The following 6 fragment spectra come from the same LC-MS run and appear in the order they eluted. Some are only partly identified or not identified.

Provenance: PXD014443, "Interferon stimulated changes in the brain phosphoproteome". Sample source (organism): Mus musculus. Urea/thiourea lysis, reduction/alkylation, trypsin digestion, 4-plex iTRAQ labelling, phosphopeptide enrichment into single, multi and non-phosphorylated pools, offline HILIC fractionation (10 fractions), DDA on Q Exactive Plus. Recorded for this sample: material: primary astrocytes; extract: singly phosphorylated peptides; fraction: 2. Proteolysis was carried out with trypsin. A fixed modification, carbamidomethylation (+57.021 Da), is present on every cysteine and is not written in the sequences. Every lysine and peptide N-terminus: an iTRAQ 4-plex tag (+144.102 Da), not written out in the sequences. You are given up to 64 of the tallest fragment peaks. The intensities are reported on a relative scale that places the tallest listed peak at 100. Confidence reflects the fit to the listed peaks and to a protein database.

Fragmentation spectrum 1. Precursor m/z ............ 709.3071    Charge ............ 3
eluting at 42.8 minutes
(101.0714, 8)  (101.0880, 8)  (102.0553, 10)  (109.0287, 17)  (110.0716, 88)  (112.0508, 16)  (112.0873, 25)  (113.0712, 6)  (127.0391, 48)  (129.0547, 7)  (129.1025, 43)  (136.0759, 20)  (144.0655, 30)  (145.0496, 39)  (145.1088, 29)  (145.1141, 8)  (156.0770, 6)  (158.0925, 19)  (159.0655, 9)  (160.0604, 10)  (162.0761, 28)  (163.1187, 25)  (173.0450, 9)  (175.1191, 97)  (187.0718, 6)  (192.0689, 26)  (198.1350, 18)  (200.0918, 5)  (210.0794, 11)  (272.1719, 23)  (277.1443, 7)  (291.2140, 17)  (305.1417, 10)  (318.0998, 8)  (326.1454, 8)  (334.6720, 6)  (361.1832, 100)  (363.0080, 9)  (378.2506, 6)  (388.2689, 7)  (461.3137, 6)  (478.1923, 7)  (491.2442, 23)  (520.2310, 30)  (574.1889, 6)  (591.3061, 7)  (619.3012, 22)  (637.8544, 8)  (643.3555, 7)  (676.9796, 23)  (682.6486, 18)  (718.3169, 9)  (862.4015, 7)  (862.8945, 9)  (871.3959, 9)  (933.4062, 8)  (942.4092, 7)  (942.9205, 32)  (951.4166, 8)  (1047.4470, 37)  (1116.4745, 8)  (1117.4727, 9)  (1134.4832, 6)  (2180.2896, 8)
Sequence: CTNVHRS(ph)PTMQNDGER
P(correct): 99%
Other candidates: nothing close
Labelled peaks: 101.0714 Q immonium, 102.0553 E immonium, 110.0716 H immonium, 112.0873 R-NH3 immonium, 145.1088 cleaved tag, 158.0925 y1-NH3, 175.1191 y1, 277.1443 a1, 305.1417 b1, 361.1832 y3, 491.2442 b7-H3PO4++, 520.2310 b3, 591.3061 a4, 619.3012 b4, 718.3169 y6, 862.4015 y15-H3PO4++, 862.8945 b14-H3PO4++, 1047.4470 y9, 1116.4745 y10-H3PO4, 1117.4727 y10-H3PO4 isotope

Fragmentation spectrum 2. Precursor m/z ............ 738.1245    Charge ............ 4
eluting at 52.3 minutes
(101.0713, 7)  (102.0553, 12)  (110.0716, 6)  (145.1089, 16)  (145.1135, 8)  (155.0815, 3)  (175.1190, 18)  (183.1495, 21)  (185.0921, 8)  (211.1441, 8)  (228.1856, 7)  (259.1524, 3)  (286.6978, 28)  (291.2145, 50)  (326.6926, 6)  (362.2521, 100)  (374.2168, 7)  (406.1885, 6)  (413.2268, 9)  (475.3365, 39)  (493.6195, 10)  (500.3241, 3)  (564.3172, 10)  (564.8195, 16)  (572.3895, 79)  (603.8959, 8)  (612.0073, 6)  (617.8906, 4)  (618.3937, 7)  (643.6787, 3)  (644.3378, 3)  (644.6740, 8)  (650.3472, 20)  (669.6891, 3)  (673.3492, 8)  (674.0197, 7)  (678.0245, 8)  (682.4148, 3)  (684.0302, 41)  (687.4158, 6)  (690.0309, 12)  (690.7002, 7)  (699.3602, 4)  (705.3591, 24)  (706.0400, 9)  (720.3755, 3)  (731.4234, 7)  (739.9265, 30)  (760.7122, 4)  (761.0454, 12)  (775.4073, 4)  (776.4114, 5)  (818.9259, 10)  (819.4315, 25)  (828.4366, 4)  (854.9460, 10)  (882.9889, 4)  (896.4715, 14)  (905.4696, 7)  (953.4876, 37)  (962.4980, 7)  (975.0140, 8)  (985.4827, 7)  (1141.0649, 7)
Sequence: TLKGHKHEDGTQS(ph)DSEDPLAK
P(correct): 70%
Other candidates: TLKGHKHEDGTQSDS(ph)EDPLAK, probability 15%; TLKGHKHEDGT(ph)QSDSEDPLAK, probability 10%
Labelled peaks, taking the likeliest candidate: 101.0713 Q immonium, 102.0553 E immonium, 110.0716 H immonium, 145.1089 cleaved tag, 183.1495 int(PL-CO), 211.1441 int(PL), 286.6978 y4++, 291.2145 y1, 362.2521 y2, 475.3365 y3, 493.6195 b9+++, 572.3895 y4, 617.8906 b7++, 682.4148 b8++, 687.4158 y5, 739.9265 b9++, 882.9889 b12++, 975.0140 b14-H3PO4++

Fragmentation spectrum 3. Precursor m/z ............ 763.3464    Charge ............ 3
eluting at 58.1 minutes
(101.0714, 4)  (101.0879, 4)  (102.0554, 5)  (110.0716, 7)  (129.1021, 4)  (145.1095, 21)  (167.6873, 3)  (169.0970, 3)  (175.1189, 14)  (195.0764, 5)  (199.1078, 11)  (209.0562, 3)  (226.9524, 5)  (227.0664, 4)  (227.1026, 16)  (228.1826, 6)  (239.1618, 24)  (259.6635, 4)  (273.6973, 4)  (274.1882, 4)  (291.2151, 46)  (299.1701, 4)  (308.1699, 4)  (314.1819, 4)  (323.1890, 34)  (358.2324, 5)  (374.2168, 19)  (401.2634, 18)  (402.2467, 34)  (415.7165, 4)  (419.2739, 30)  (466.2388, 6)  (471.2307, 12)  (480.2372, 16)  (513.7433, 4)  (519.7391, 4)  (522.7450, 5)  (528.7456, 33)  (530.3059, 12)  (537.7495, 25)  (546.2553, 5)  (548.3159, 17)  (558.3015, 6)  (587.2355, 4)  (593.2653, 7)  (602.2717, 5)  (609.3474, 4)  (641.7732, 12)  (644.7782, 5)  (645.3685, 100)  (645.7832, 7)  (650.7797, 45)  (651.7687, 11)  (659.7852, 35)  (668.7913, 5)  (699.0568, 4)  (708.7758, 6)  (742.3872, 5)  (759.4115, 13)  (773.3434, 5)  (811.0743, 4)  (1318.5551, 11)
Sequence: GRTSS(ph)TNEDEDLNPEQK
P(correct): 50%
Other candidates: GRTS(ph)STNEDEDLNPEQK, probability 35%; GRT(ph)SSTNEDEDLNPEQK, probability 10%
Labelled peaks, taking the likeliest candidate: 101.0714 Q immonium, 102.0554 E immonium, 145.1095 cleaved tag, 199.1078 int(PE-CO), 227.1026 int(PE), 274.1882 y1-NH3, 291.2151 y1, 308.1699 b5-H3PO4++, 314.1819 y4-H2O++, 323.1890 y4++, 358.2324 b2, 401.2634 y2-H2O, 402.2467 y2-NH3, 415.7165 b7-H3PO4++, 419.2739 y2, 480.2372 b8-H3PO4++, 530.3059 y3-H2O, 537.7495 b9-H3PO4++, 548.3159 y3, 602.2717 b10-H3PO4++, 645.3685 y4, 659.7852 b11-H3PO4++, 708.7758 b11++, 742.3872 y5-NH3, 759.4115 y5, 773.3434 b13-H3PO4++, 1318.5551 b11-H3PO4

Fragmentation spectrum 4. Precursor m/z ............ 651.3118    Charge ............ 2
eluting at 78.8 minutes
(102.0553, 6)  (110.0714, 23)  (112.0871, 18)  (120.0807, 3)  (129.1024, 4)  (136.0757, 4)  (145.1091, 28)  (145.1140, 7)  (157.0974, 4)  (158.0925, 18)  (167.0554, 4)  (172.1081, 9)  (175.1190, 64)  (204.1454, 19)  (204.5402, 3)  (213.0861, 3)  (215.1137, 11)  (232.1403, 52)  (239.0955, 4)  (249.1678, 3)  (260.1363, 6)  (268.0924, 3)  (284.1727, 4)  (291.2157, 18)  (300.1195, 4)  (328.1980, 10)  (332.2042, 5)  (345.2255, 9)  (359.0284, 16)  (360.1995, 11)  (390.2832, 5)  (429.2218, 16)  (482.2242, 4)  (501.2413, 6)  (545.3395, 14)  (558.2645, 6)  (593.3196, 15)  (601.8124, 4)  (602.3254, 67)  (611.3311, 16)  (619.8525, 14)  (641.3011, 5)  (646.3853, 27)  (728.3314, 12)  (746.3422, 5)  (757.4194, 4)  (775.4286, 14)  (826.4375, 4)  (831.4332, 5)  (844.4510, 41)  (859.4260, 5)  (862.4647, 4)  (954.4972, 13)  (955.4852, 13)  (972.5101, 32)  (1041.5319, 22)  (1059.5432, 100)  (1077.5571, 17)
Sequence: SQS(ph)ETSLLGR
P(correct): 98%
Other candidates: nothing close
Labelled peaks: 102.0553 E immonium, 112.0871 R-NH3 immonium, 145.1091 cleaved tag, 158.0925 y1-NH3, 175.1190 y1, 204.1454 a1, 215.1137 y2-NH3, 232.1403 b1, 328.1980 y3-NH3, 332.2042 a2, 345.2255 y3, 360.1995 b2, 429.2218 b3-H3PO4, 545.3395 y5, 558.2645 b4-H3PO4, 602.3254 p-H3PO4++, 646.3853 y6, 746.3422 b6-H3PO4, 757.4194 y7-H2O, 775.4286 y7, 844.4510 y8-H3PO4, 859.4260 b7-H3PO4, 972.5101 b8-H3PO4

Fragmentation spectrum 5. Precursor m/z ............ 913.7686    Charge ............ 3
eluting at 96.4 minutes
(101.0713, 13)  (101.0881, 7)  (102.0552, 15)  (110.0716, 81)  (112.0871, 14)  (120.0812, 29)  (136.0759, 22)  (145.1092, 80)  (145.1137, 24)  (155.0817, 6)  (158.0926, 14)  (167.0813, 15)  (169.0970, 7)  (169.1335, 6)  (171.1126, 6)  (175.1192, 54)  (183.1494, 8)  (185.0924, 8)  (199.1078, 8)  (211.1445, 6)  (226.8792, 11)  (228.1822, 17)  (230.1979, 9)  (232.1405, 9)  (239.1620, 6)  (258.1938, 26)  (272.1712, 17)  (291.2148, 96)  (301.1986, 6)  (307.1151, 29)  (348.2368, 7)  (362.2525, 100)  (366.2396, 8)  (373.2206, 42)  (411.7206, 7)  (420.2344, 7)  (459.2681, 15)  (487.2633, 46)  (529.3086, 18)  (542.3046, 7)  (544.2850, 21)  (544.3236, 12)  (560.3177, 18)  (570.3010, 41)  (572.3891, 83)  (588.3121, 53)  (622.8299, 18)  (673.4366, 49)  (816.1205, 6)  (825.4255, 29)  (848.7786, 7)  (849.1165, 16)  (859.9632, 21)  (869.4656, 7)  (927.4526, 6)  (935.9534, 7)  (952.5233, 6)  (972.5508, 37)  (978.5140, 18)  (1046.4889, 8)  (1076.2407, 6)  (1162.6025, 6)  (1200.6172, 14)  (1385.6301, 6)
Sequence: LDNTPAS(ph)PPRS(ph)PTEPSDTPIAK
P(correct): 75%
Other candidates: LDNTPAS(ph)PPRSPT(ph)EPSDTPIAK, probability 10%
Labelled peaks, taking the likeliest candidate: 102.0552 E immonium, 112.0871 R-NH3 immonium, 145.1092 cleaved tag, 167.0813 int(PS-H2O), 169.0970 int(PA), 171.1126 int(TP-CO), 183.1494 int(PI-CO), 185.0924 int(PS), 199.1078 int(TP), 211.1445 int(PI), 230.1979 a1, 258.1938 b1, 291.2148 y1, 362.2525 y2, 373.2206 b2, 459.2681 a3, 487.2633 b3, 560.3177 a4, 570.3010 b4-H2O, 572.3891 y4, 588.3121 b4, 673.4366 y5, 825.4255 b7-H3PO4, 859.9632 y15-H3PO4++, 972.5508 y8

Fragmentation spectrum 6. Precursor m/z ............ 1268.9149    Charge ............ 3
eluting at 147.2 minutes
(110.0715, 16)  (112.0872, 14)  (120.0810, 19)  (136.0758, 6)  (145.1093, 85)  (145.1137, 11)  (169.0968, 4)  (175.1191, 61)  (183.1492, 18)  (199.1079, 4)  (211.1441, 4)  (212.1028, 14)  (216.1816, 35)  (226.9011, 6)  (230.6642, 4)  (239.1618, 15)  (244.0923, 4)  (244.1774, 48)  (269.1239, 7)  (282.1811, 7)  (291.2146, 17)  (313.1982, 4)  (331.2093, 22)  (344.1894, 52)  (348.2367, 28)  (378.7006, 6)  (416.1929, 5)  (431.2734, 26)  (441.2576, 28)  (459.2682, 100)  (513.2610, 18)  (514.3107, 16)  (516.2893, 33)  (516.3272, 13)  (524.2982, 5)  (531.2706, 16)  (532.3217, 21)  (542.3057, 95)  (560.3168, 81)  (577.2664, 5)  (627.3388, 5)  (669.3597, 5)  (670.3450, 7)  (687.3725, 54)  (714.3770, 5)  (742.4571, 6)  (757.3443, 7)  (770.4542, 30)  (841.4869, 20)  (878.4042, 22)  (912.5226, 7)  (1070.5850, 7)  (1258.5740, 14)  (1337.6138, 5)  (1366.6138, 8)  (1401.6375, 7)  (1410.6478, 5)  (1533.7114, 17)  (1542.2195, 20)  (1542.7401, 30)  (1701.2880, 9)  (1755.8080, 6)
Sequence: VSQTPIAAGTGPNFSLSDLESSSYYSM(ox)S(ph)PGAMRR
P(correct): 85%
Other candidates: nothing close
Labelled peaks: 112.0872 R-NH3 immonium, 120.0810 F immonium, 136.0758 Y immonium, 145.1093 cleaved tag, 175.1191 y1, 183.1492 int(PI-CO), 199.1079 int(TP), 211.1441 int(PI), 212.1028 int(PN), 216.1816 a1, 244.1774 b1, 269.1239 int(GPN), 282.1811 int(PIA), 313.1982 b2-H2O, 331.2093 b2, 344.1894 y6++, 378.7006 y7-H3PO4++, 416.1929 int(GPNF), 431.2734 a3, 441.2576 b3-H2O, 459.2682 b3, 513.2610 int(PGAMR), 532.3217 a4, 542.3057 b4-H2O, 560.3168 b4, 577.2664 y10-H3PO4++, 670.3450 y6-NH3, 687.3725 y6, 742.4571 a6, 770.4542 b6, 841.4869 b7, 912.5226 b8